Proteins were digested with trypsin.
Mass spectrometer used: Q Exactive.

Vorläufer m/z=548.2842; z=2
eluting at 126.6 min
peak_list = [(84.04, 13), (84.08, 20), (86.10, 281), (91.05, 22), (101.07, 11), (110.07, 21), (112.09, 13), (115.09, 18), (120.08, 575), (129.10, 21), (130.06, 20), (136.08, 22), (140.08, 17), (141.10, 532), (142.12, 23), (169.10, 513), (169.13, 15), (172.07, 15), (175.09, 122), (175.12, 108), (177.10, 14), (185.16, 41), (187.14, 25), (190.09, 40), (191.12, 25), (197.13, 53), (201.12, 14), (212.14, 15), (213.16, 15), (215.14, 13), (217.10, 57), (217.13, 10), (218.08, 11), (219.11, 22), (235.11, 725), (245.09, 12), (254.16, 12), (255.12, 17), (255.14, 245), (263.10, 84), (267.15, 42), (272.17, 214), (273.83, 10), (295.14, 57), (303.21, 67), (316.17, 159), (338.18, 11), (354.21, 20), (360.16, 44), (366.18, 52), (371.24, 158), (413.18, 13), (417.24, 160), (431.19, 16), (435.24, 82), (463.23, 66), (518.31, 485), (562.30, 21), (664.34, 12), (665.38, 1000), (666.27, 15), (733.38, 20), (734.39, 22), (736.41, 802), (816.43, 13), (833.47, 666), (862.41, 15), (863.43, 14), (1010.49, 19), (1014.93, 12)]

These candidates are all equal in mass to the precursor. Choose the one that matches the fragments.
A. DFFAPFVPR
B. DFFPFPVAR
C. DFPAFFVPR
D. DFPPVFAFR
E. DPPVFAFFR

Candidate C. Totals of matched b and y ions: 7 for A, 4 for B, 11 for C, 6 for D and 1 for E.

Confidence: firm, 99%
What each peak is: 112.09 is imm(R-NH3), 120.08 is imm(F), 141.10 is int(PA-CO), 169.10 is int(PA), 169.13 is int(VP-CO), 175.12 is y1, 191.12 is int(AF-CO), 197.13 is int(VP), 219.11 is int(AF), 235.11 is a2, 245.09 is b2-H2O, 254.16 is y2-H2O, 255.14 is y2-NH3, 263.10 is b2, 267.15 is int(FF-CO), 272.17 is y2, 295.14 is int(FF), 316.17 is int(FPA), 354.21 is y3-NH3, 360.16 is b3, 366.18 is int(AFF), 371.24 is y3, 413.18 is b4-H2O, 417.24 is y7(2+), 431.19 is b4, 463.23 is int(FPAF), 518.31 is y4, 562.30 is int(PAFFV), 665.38 is y5, 736.41 is y6, 816.43 is y7-NH3, 833.47 is y7